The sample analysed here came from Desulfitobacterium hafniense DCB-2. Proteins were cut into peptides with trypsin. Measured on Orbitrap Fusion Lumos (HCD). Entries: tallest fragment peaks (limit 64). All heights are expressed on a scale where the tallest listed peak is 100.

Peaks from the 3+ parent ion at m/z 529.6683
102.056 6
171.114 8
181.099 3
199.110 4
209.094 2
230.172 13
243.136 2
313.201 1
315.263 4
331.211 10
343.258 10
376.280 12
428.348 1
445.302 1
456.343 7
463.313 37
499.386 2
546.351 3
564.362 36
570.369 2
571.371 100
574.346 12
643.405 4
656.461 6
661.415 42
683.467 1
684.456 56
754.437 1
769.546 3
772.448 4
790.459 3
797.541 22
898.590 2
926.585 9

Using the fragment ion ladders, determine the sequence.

The precursor appears at m/z 529.6683 with charge 3+; its neutral mass is 1585.983 Da.

y ladder as read from the C-terminus, with water plus a proton (19.018) as the base:
y1 376.280: +357.262 = K(+229.16)
y2 463.313: +87.033 = S
y3 564.362: +101.049 = T
y4 661.415: +97.053 = P
y5 790.459: +129.044 = E
Last y ion to whole peptide (MH+): 796.53 = a gap, not read here

Start at 1.007 (a proton) and follow the b series from the N-terminus:
b1 343.258: +342.251 = L/I with the terminal +229.16
b2 456.343: +113.085 = L/I
b3 571.371: +115.028 = D
b4 684.456: +113.085 = L/I
b5 797.541: +113.085 = L/I
b6 926.585: +129.044 = E

(+229.16)-LIDILEPTSK(+229.16) matches; calculated mass 1585.970 Da. The steps do not tell L from I, so the letters chosen there are not shown by the ladders.

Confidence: 99%
Ion assignments: 376.280 -> y1+ | 463.313 -> y2+ | 564.362 -> y3+ | 661.415 -> y4+ | 331.211 -> y4++ | 790.459 -> y5+ | 343.258 -> b1+ | 456.343 -> b2+ | 571.371 -> b3+ | 684.456 -> b4+ | 797.541 -> b5+ | 926.585 -> b6+ | 445.302 -> y2-H2O+ | 546.351 -> y3-H2O+ | 643.405 -> y4-H2O+ | 772.448 -> y5-H2O+ | 315.263 -> a1+ | 428.348 -> a2+ | 656.461 -> a4+ | 769.546 -> a5+ | 898.590 -> a6+ | 171.114 -> int. PT-CO | 181.099 -> int. PT-H2O | 199.110 -> int. PT | 243.136 -> int. LE | 102.056 -> Imm-E | 230.172 -> intact tag